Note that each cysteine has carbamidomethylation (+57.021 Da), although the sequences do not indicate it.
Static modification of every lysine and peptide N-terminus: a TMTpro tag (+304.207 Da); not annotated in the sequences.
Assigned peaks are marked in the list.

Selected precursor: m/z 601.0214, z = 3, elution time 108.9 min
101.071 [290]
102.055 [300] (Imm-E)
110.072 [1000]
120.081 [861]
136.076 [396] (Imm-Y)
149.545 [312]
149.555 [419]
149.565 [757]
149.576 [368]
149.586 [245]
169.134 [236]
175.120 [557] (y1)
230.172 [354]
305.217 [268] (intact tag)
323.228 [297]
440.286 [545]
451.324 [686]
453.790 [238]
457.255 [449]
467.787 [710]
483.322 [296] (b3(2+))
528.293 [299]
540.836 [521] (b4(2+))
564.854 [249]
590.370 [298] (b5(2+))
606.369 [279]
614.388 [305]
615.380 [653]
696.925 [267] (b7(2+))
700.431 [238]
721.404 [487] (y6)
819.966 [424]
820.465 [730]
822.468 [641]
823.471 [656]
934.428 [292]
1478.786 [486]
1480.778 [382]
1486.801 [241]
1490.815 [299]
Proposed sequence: VKEDVVNYAR 99%
Monoisotopic mass: 1800.0391 Da
Mass error: +1.8 ppm
Bonds covered: 5 of 9
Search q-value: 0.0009
Taxon: Mus musculus
Residues whose order the peaks leave open: V1-E3, V6-N7, Y8-A9

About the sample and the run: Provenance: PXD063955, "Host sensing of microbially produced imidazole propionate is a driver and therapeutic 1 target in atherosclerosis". The sample analysed here came from Mus musculus. Cells lysed in 2% SDS/TCEP buffer with protease and phosphatase inhibitors, boiled, clarified; protein digested and analysed by LC-MS/MS on an Orbitrap Fusion, likely isobaric-labelled multiplexes with peptide fractions. The digesting enzyme was trypsin. Mass spectrometer Orbitrap Fusion, fragmentation HCD.